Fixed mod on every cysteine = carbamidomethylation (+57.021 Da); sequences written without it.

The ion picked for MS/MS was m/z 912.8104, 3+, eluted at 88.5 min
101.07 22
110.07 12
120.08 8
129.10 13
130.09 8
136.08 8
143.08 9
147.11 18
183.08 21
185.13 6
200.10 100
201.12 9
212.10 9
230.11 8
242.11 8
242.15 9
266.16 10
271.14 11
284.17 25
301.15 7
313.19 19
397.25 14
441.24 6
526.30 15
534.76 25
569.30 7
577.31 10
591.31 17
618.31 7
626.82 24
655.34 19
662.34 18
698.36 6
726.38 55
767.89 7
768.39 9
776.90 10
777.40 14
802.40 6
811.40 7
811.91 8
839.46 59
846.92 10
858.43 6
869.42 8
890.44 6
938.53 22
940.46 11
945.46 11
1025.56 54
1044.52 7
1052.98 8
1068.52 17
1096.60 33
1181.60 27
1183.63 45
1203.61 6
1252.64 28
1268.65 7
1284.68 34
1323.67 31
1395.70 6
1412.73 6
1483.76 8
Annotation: 147.11 is y1, 284.17 is y2, 397.25 is y3, 526.30 is y4, 655.34 is y5, 726.38 is y6, 839.46 is y7, 938.53 is y8, 1025.56 is y9, 1096.60 is y10, 1183.63 is y11, 1284.68 is y12, 1412.73 is y13, 1483.76 is y14, 1268.65 is y23^2+, 200.10 is b2, 313.19 is b3, 441.24 is b4, 569.30 is b5, 940.46 is b8, 1068.52 is b9, 534.76 is b9^2+, 1181.60 is b10, 591.31 is b10^2+, 1252.64 is b11, 626.82 is b11^2+, 1323.67 is b12, 662.34 is b12^2+, 776.90 is b14^2+, 129.10 is y1-18, 130.09 is y1-17, 266.16 is y2-18, 1395.70 is y13-17, 1203.61 is y22-17^2+, 183.08 is b2-17, 698.36 is b6-18, 618.31 is b11-17^2+, 767.89 is b14-18^2+, 768.39 is b14-17^2+, 811.40 is b15-18^2+, 811.91 is b15-17^2+, 846.92 is b16-18^2+, 890.44 is b17-18^2+, 143.08 is int(AA), 185.13 is int(IA), 212.10 is int(QT-18), 230.11 is int(QT), 242.15 is int(QI), 271.14 is int(AAQ), 301.15 is int(AQT), 101.07 is imm(Q), 110.07 is imm(H), 120.08 is imm(F), 777.40 is b14^2+ 13C
Best candidate: AQIQQFHSQIAAQTSASVLAEELHK selected as M+1
Conf.: good
Alternative assignments: none found
Mods: none
Chemical formula: C119H191N35O39
Intensity explained: 92%
Bonds covered: 21 of 24
Taxon: Homo sapiens
Residues the ladder does not order: A1-Q2, F6-S8

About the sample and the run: Organism of origin: Homo sapiens. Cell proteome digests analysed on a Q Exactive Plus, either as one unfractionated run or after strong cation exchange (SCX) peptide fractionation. Conditions of this sample: method: strong cation exchange fractionation; extract: strong cation exchange peptide fraction; fraction: SCX fraction X. Enzyme: trypsin. Precursor fragmentation: HCD.